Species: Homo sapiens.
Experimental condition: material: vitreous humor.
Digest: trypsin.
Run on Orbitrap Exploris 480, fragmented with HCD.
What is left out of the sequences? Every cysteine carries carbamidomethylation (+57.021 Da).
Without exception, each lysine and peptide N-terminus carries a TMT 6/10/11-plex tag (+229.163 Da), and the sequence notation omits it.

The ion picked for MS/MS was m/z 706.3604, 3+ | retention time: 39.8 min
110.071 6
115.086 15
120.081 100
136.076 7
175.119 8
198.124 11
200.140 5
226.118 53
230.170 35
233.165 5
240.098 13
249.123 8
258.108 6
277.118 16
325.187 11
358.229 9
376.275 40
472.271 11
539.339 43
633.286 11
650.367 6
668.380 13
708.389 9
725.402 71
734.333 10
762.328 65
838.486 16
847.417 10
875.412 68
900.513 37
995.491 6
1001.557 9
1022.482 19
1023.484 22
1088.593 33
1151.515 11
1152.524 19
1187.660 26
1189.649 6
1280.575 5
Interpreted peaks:
376.275  y1 +K
539.339  y2 +Y
668.380  y3 +E
725.402  y4 +G
838.486  y5 +L
358.229  b1 +Q
633.286  b3 +N[+0.9840]C
762.328  b4 +E
875.412  b5 +L
1022.482  b6 +F
1151.515  b7 +E
650.367  y3-H2O
734.333  a4
847.417  a5
240.098  internal EQ-H2O
249.123  internal FE-CO
258.108  internal EQ
277.118  internal FE
120.081  imm(F)
136.076  imm(Y)
230.170  tag ion
1023.484  b6 iso1
Candidate peptides:
1) QN[+0.9840]CELFEQLGEYK, highly likely
Formula: C88[13C]8H147N19[15N]2O30S
Calculated monoisotopic mass: 2116.0553 Da
Precursor error: +1.9 ppm
Explained intensity: 69%
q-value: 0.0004
Protein's organism: Homo sapiens
Precursor neutral mass: 2116.059 Da